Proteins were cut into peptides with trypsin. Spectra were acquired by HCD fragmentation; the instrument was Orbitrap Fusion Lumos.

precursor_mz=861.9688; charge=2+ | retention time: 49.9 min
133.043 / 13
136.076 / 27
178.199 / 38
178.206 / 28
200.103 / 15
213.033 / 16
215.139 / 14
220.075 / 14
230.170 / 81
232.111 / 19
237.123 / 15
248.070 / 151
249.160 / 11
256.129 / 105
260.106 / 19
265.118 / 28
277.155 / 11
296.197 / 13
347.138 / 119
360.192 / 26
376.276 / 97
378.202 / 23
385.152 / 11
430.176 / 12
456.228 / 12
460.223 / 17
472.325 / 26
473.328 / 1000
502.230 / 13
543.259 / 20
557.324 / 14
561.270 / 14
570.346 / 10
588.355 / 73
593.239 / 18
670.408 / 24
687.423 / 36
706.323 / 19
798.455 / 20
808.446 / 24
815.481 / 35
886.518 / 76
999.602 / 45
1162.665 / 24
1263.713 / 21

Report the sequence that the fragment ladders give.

At charge 2+, a precursor m/z of 861.9688 gives a neutral mass of 1721.923 Da.

y ladder as read from the C-terminus, with water plus a proton (19.018) as the base:
y1 376.276: +357.258 = K(+229.16)
y2 473.328: +97.052 = P
y3 588.355: +115.027 = D
y4 687.423: +99.068 = V
y5 815.481: +128.058 = Q
y6 886.518: +71.037 = A
y7 999.602: +113.084 = L/I
y8 1162.665: +163.063 = Y
y9 1263.713: +101.048 = T
MH+ exceeds the last y ion by 459.22, corresponding to an unread stretch

b ladder as read from the N-terminus, with a proton (1.007) as the base:
b2 248.070: +247.063 = a gap consistent with C(+57.02) + S
b3 347.138: +99.068 = V
b4 460.223: +113.085 = L/I
b5 561.270: +101.047 = T

From these steps alone: {247.063}VLTYLAQVDPK[TMT6plex]. Read L as L or I.

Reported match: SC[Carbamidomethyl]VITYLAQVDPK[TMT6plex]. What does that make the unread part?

Gap 247.063 -> SC[Carbamidomethyl] (247.063)
Total: 1721.922 Da calculated, 1721.923 Da from the precursor.

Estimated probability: 0.99
Fragment assignments:
  133.043 imm(C(cam))
  136.076 imm(Y)
  200.103 int AQ
  215.139 int IT
  220.075 a2
  230.170 intact tag
  232.111 int C[Carbamidomethyl]V-CO
  237.123 int TY-CO
  248.070 b2
  249.160 int YL-CO
  260.106 int C[Carbamidomethyl]V
  265.118 int TY
  277.155 int YL
  347.138 b3
  360.192 int ITY-H2O
  376.276 y1
  378.202 int ITY
  460.223 b4
  473.328 y2
  543.259 b5-H2O
  561.270 b5
  570.346 y3-H2O
  588.355 y3
  687.423 y4
  706.323 b6-H2O
  798.455 y5-NH3
  815.481 y5
  886.518 y6
  999.602 y7
  1162.665 y8
  1263.713 y9